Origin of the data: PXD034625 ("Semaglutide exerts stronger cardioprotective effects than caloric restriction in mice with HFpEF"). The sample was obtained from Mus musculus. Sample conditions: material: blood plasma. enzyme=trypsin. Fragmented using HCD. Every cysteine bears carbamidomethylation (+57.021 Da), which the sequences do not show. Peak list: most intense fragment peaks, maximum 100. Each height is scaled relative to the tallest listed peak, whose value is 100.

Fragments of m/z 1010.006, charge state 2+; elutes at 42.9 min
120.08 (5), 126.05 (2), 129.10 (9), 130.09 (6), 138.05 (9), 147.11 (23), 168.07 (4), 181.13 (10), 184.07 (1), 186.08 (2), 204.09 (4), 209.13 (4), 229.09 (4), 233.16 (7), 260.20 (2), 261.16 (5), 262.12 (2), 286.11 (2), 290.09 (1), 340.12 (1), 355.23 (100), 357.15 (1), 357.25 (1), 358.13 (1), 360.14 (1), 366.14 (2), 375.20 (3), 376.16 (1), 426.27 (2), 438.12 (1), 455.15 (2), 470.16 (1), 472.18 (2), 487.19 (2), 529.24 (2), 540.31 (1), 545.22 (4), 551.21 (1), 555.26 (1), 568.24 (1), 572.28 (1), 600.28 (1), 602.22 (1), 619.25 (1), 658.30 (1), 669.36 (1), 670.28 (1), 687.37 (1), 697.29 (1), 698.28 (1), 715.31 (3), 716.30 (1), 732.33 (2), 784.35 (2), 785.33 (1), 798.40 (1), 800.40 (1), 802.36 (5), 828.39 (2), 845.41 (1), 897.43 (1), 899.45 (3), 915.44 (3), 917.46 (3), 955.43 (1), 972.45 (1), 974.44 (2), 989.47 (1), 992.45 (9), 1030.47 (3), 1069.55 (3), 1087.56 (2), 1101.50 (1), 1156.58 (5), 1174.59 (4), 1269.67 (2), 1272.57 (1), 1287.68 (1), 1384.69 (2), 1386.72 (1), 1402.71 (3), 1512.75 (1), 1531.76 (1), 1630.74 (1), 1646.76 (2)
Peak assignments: 147.11 -> y1+; 260.20 -> y2+; 687.37 -> y6+; 917.46 -> y8+; 1087.56 -> y10+; 1174.59 -> y11+; 1287.68 -> y12+; 1402.71 -> y13+; 261.16 -> b2+; 375.20 -> b3+; 732.33 -> b7+; 845.41 -> b8+; 989.47 -> b10+; 1646.76 -> b16+; 129.10 -> y1-H2O+; 130.09 -> y1-NH3+; 355.23 -> y3-H2O+; 426.27 -> y4-H2O+; 669.36 -> y6-H2O+; 798.40 -> y7-H2O+; 899.45 -> y8-H2O+; 1069.55 -> y10-H2O+; 1156.58 -> y11-H2O+; 1269.67 -> y12-H2O+; 1384.69 -> y13-H2O+; 1512.75 -> y15-H2O+; 529.24 -> b5-NH3+; 600.28 -> b6-NH3+; 828.39 -> b8-NH3+; 972.45 -> b10-NH3+; 233.16 -> a2+; 286.11 -> int. NNG; 357.15 -> int. NNGA; 358.13 -> int. NGAD; 360.14 -> int. TEE; 376.16 -> int. FNN; 120.08 -> imm. F
Top candidate: IFNNGADLSGITEENAP(ox)LK, fair, 70%; alternatively other, speculative, 30%